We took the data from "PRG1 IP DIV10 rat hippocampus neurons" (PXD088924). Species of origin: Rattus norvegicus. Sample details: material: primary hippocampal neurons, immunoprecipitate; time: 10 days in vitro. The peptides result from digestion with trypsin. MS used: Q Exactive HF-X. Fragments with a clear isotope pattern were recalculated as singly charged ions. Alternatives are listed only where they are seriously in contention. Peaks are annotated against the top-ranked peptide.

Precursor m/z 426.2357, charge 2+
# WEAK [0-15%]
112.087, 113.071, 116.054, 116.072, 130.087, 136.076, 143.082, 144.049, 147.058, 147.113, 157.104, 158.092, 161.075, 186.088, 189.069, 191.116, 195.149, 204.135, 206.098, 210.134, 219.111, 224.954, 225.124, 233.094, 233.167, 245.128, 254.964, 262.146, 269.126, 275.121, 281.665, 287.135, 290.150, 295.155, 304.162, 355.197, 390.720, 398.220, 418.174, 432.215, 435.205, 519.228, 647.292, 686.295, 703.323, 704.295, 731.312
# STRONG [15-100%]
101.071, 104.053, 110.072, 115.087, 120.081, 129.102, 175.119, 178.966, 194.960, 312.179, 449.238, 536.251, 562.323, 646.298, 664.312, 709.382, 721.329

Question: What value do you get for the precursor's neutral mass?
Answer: Computed: 850.457 Da. Method: (m/z − 1.00728) × 2.

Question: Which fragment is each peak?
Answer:
ion	m/z
y_1 +R	175.119
y_2 +H	312.179
y_3 +H	449.238
y_4 +I	562.323
y_4(2+)	281.665
y_5(2+) +F	355.197
y_6(2+) +A	390.720
b_2 +AA	143.082
b_3 +F	290.150
y_1-NH3	158.092
y_2-NH3	295.155
y_3-NH3	432.215
a_2	115.087
internal FIH	398.220
immonium H	110.072
immonium R-NH3	112.087
immonium F	120.081

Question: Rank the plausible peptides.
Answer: AAFIHHR, confident, 99%

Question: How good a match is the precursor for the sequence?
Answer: The theoretical m/z is 426.2354, which gives an error of +0.8 ppm.

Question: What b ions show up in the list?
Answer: b2 and b3.